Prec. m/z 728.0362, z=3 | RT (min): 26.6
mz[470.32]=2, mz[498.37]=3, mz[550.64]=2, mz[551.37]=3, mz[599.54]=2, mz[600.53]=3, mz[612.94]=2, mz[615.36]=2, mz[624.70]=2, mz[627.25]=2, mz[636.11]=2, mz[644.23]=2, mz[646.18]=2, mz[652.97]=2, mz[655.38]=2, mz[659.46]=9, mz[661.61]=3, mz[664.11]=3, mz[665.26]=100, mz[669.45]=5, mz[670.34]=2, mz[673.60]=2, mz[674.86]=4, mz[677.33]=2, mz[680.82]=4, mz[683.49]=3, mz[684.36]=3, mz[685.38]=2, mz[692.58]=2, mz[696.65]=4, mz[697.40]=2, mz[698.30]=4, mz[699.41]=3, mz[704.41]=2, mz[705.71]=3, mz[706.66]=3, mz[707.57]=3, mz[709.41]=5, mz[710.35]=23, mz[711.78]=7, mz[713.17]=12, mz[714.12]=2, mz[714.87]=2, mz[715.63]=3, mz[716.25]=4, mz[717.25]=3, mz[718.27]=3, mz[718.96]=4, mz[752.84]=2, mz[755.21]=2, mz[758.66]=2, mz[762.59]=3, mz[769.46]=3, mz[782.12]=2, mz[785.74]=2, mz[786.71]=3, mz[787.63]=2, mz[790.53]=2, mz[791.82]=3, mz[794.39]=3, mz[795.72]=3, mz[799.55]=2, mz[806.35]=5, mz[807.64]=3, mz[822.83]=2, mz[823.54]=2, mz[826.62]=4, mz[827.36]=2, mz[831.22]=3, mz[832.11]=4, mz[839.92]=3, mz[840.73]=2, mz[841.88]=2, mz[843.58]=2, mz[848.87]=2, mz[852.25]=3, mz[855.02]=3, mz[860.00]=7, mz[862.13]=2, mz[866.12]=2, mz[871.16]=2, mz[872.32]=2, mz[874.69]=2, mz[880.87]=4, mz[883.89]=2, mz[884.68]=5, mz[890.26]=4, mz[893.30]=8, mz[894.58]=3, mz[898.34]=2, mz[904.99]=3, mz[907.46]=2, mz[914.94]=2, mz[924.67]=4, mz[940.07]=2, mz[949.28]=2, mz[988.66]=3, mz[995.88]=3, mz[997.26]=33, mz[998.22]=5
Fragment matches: 659.46 = b6 or y16-H2O³⁺, 665.26 = y5, 794.39 = y6, 806.35 = b7, 997.26 = y16²⁺
First choice: STPEN(deam)EFKNLKVEFDQQK (uncertain, 55%); else STPENEFKNLKVEFDQQK at M+1 (outside chance, 30%)
Organism: Mesomycoplasma hyopneumoniae; Observed mass: 2181.087 Da

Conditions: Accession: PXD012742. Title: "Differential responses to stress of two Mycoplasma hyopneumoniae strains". Species in the dataset: Mesomycoplasma hyopneumoniae J and Mesomycoplasma hyopneumoniae 7448. Recorded for this sample: strain: 7448; treatment: control (no stress). Enzyme: trypsin. The instrument was LTQ Orbitrap Elite, and the fragmentation method was CID. MS2 resolution: low (0.5 m/z tolerance).